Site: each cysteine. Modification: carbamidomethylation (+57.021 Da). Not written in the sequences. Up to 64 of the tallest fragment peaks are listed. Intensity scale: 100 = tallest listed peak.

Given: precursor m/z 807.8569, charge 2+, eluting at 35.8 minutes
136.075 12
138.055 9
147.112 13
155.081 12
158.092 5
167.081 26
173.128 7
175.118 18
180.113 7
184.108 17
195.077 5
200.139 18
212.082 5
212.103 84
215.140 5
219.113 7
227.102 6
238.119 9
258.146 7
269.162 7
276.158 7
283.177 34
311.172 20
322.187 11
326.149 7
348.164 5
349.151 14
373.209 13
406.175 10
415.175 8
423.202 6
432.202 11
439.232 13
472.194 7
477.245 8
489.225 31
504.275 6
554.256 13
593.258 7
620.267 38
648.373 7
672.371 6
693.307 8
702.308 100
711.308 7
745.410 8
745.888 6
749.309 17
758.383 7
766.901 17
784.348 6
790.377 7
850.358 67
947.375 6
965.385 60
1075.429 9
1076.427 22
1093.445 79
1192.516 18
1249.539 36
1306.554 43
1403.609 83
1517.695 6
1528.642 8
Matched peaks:
175.12  y(1) +R
432.20  y(3) +PC
489.23  y(4) +G
620.27  y(5) +M
749.31  y(6) +E
850.36  y(7) +T
965.39  y(8) +D
1093.45  y(9) +Q
1192.52  y(10) +V
1249.54  y(11) +G
1306.55  y(12) +G
1403.61  y(13) +P
702.31  y(13)²⁺
212.10  b(2) +PN
423.20  b(5) +PGG
158.09  y(1)-NH3
415.18  y(3)-NH3
472.19  y(4)-NH3
947.38  y(8)-H2O
1075.43  y(9)-H2O
1076.43  y(9)-NH3
693.31  y(13)-H2O²⁺
195.08  b(2)-NH3
348.16  b(4)-H2O
349.15  b(4)-NH3
406.18  b(5)-NH3
184.11  a(2)
155.08  internal PG
311.17  internal PGGV
326.15  internal NPGG
439.23  internal PGGVQ
554.26  internal PGGVQD
Candidates:
  PNPGGVQDTEMGPCR - 98%
Mods: only the fixed ones; Elemental formula: C64H103N21O24S2; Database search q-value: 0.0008; Protein: Insulin-like growth factor-binding protein 6 (IGFBP6, A0A6J2D0S0); Order taken from the database: P1-N2, P13-C14

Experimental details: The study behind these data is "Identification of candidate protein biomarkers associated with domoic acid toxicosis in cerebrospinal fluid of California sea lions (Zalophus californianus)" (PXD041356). Sample source (organism): Zalophus californianus. Experimental condition: material: cerebrospinal fluid; setting: stranded animals in rehabilitation, collected post-mortem. The digestion used trypsin. The experiment used Orbitrap Fusion Lumos as its mass spectrometer.